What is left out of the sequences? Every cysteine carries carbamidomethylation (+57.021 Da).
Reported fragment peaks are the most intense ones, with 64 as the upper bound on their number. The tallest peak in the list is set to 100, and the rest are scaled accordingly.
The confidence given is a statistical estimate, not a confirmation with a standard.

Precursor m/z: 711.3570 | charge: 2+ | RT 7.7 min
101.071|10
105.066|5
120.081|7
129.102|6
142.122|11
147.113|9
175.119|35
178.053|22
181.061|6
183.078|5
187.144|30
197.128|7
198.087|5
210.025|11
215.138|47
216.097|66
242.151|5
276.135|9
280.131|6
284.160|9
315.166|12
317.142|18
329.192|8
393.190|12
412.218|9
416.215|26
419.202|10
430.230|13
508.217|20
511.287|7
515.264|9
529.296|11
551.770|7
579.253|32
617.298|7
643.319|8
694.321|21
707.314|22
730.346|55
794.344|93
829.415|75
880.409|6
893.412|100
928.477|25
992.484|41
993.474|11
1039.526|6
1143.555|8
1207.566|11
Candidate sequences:
1) ITSQVVSQADAM[Oxidation]R (prob. 99%)
Modifications: oxidation on M12
Elemental formula: C57H100N18O22S
Error: +1.0 ppm
Matched intensity: 82%
Cleavages seen: 9 of 12
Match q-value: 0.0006
Precursor neutral mass: 1420.699 Da
Stretches of unproven order: I1-T2, S3-Q4, A11-M12
Fragment annotation:
101.071  Imm-Q
175.119  y(1)
187.144  a(2)
197.128  b(2)-H2O
198.087  internal-SQ-H2O
215.138  b(2)
216.097  internal-SQ
284.160  b(3)-H2O
315.166  internal-SQV
317.142  internal-TSQ
329.192  y(3)-CH4SO
393.190  y(3)
412.218  b(4)-H2O
416.215  internal-TSQV
430.230  b(4)
508.217  y(4)
511.287  b(5)-H2O
529.296  b(5)
551.770  y(10)-H2O^2+
579.253  y(5)
643.319  y(6)-CH4SO
707.314  y(6)
730.346  y(7)-CH4SO
794.344  y(7)
829.415  y(8)-CH4SO
893.412  y(8)
928.477  y(9)-CH4SO
992.484  y(9)
1207.566  y(11)

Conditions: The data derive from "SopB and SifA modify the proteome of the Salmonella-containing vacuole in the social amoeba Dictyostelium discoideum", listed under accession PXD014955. The study's record names Dictyostelium discoideum and Salmonella enterica subsp. enterica serovar Typhimurium str. 14028S. Recorded for this sample: fraction: gel slice 2. Protease for the digest: trypsin. The instrument in this experiment was Q Exactive; ions were fragmented by HCD.